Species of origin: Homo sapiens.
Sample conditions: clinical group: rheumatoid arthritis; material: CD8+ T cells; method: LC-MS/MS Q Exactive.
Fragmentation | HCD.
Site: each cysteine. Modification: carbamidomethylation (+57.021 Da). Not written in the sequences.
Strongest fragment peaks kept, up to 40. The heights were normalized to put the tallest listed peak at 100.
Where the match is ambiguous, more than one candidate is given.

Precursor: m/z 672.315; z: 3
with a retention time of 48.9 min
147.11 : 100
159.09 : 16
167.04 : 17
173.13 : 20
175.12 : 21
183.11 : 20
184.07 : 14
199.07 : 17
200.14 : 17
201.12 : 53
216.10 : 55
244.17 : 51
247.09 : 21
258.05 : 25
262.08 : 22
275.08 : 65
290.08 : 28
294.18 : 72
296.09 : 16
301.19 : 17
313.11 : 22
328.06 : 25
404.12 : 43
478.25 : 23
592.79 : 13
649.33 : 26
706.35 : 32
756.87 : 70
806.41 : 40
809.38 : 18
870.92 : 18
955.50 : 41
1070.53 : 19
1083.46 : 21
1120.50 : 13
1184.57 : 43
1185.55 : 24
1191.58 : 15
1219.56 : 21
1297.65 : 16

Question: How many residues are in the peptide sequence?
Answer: Number of residues: 16.

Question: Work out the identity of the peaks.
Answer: 147.11 is y1; 294.18 is y2; 756.87 is y12^2; 275.08 is b2; 216.10 is int TN; 201.12 is int VT; 404.12 is b3; 1184.57 is y9; 955.50 is y7; 806.41 is y13^2; 706.35 is y11^2; 290.08 is int CE; 649.33 is y10^2; 258.05 is b2-NH3; 478.25 is y7^2; 262.08 is int CE-CO; 247.09 is a2; 183.11 is int VT-H2O; 173.13 is int VT-CO; 1070.53 is y8; 870.92 is y14^2; 1297.65 is y10; 592.79 is y9^2

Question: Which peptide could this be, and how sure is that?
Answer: NCEVTNLNDYRENVFK
Certainty: 0.99
Alternatives: nothing close

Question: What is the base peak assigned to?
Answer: m/z 147.11 is labelled y1, which refers to the last residue (K), charge 1+.

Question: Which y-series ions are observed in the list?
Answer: y1, y2, y7, y8, y9, y10, y11, y12, y13 and y14.

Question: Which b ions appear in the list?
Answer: b2 and b3.

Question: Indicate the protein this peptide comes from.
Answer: Acidic leucine-rich nuclear phosphoprotein 32 family member A (ANP32A, P39687), residues 122 to 137.